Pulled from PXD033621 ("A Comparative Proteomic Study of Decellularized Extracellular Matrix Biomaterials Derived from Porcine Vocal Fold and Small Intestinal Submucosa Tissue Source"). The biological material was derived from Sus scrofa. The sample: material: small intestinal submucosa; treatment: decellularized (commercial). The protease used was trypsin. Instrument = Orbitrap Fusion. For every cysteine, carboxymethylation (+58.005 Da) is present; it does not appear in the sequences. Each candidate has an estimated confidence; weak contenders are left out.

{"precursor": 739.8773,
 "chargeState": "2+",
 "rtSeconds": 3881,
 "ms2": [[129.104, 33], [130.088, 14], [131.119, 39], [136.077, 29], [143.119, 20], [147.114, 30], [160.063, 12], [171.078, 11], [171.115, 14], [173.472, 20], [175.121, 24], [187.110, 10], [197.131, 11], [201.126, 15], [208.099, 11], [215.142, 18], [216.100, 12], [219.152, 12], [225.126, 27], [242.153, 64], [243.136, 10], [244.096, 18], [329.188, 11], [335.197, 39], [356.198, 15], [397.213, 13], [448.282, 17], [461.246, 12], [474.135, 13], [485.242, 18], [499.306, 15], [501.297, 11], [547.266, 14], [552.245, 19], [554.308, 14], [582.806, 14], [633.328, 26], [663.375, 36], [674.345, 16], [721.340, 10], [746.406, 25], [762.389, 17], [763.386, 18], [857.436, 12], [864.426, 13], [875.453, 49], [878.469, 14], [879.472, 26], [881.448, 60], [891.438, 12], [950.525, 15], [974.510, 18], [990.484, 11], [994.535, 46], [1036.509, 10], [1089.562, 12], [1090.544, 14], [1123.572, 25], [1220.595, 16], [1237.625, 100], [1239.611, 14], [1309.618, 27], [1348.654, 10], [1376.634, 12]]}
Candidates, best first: {"LQNEIW[Dioxidation]SQISTK": "90%"}
Elemental formula: C64H103N17O23; Precursor error: -0.8 ppm; Share of listed intensity explained: 44%; Backbone bonds with an ion: 8 of 11; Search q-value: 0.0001; Precursor neutral mass: 1477.740 Da
Fragment matches: {"129.104": "y1-H2O", "130.088": "y1-NH3", "147.114": "y1", "225.126": "b2-NH3", "242.153": "b2", "329.188": "internal SQI", "335.197": "y3", "356.198": "b3", "448.282": "y4", "485.242": "b4", "663.375": "y6", "674.345": "y11-H2O++", "864.426": "y7-NH3", "881.448": "y7", "994.535": "y8", "1123.572": "y9", "1220.595": "y10-NH3", "1237.625": "y10", "1348.654": "y11-NH3"}